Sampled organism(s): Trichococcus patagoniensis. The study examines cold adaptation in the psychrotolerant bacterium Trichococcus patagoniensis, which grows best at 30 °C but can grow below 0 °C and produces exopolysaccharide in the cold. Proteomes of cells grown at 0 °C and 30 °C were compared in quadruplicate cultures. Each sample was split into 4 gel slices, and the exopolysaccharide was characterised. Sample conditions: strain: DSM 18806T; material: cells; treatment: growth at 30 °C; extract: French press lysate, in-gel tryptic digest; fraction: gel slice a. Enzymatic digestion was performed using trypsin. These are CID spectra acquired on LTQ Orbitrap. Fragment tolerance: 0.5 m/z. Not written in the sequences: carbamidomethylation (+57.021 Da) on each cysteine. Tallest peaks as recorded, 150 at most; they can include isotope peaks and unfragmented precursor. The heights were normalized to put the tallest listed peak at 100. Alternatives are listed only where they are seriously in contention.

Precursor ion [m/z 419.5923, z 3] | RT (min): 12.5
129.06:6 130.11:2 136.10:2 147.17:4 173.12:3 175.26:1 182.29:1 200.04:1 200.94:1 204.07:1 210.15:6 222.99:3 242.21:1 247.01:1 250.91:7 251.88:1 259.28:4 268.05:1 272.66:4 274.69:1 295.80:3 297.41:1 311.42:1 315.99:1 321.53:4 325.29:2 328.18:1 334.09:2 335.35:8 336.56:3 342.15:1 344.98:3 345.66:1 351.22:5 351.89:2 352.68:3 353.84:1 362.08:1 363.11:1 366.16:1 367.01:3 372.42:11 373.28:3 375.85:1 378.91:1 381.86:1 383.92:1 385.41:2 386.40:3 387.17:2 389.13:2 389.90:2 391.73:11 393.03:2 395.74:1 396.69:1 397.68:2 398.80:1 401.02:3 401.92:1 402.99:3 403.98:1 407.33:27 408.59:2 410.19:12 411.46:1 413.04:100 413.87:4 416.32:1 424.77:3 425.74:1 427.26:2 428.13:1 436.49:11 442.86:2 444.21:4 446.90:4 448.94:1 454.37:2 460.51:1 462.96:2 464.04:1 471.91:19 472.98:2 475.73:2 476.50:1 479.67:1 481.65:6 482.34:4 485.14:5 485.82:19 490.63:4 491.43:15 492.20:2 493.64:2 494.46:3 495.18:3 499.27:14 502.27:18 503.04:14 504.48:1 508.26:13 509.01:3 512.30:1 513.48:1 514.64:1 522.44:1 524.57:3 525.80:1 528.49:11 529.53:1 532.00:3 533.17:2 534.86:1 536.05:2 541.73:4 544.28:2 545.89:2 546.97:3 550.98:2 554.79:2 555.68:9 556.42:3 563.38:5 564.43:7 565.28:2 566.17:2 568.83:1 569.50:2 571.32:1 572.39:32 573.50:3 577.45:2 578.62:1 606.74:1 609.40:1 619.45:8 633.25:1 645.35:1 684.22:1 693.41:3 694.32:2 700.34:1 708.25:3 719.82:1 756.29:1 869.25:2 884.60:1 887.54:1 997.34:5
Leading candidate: IKKGEQEALIK
How sure: 99%
Modified residues: none | Formula: C56H101N15O17 | Theoretical neutral mass: 1255.7500 Da | Matched intensity: 14% | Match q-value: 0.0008 | Source protein: Cyclic-di-AMP phosphodiesterase (C8U37_11363, A0A2T5IIK3) | Location: 81-91 | Residues the ladder does not order: K3-E5, Q6-I10
Ion assignments: 147.17 y1, 351.22 y6(2+), 410.19 b4-NH3, 499.27 b9(2+) or y9-H2O(2+), 508.26 y9(2+), 555.68 b10(2+), 572.39 y10(2+)